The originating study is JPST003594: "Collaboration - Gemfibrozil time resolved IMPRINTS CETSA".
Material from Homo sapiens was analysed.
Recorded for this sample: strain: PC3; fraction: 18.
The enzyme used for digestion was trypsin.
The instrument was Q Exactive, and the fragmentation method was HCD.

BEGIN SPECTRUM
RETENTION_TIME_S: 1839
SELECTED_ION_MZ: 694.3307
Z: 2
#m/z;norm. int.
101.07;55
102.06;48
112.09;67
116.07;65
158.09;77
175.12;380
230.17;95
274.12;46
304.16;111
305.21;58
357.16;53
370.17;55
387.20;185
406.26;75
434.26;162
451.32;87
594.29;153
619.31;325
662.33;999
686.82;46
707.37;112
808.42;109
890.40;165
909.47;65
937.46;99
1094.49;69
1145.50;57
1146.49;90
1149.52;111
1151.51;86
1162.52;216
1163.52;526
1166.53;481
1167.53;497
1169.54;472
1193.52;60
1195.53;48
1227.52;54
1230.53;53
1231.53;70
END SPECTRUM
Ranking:
- (tmtpro)-EC(cam)LTEM(ox)ER | almost certain, 99%
Formula: C49[13C]7H95N13[15N]2O21S2
Monoisotopic mass: 1386.6444 Da
Matched intensity: 44%
Bonds covered: 7 of 7
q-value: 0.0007
Species: Homo sapiens
Neutral mass: 1386.647 Da
Order taken from the database: none
Fragment matches: 662.33 = p-CH4SO²⁺, 175.12 = y1, 387.20 = y3-CH4SO, 890.40 = y7-CH4SO, 434.26 = b1, 594.29 = b2, 707.37 = b3, 304.16 = y2, 808.42 = b4, 937.46 = b5, 158.09 = y1-NH3, 406.26 = a1, 112.09 = imm. R-NH3, 909.47 = a5, 305.21 = whole tag, 102.06 = imm. E, 1195.53 = b7-H2O